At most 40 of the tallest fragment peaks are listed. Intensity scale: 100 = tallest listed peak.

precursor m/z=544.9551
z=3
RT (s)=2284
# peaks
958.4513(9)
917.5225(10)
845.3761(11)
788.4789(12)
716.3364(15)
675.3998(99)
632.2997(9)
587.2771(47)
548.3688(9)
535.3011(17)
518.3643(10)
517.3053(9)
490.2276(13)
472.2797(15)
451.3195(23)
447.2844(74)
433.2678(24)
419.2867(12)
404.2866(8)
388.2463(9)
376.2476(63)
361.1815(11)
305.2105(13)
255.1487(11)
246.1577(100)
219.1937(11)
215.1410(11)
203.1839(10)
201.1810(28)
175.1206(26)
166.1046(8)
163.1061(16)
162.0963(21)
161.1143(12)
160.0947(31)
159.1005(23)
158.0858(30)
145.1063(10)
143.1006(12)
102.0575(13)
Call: [iTRAQ8plex]-AAVELEEPEDAR
Probability: 90%
Also possible: none
Mods: an iTRAQ 8-plex tag on the N-terminus
Calculated mass: 1631.8309 Da
Share of listed intensity explained: 57%
Backbone bonds with an ion: 10 of 11
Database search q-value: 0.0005
Taxon: Homo sapiens
Precursor neutral mass: 1631.843 Da
Fragment assignments:
246.1577 y2
675.3998 b4
447.2844 b2
376.2476 b1
587.2771 y5
175.1206 y1
490.2276 y4
305.2105 intact tag
788.4789 b5
419.2867 a2
361.1815 y3
845.3761 y7
518.3643 a3
917.5225 b6
958.4513 y8

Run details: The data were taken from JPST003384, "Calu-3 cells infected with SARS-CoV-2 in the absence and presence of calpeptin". Derived from Homo sapiens. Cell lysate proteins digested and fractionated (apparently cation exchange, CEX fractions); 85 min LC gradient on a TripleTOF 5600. The sample: strain: Calu-3; material: cells. Digestion enzyme: trypsin. For these measurements the instrument was TripleTOF 5600.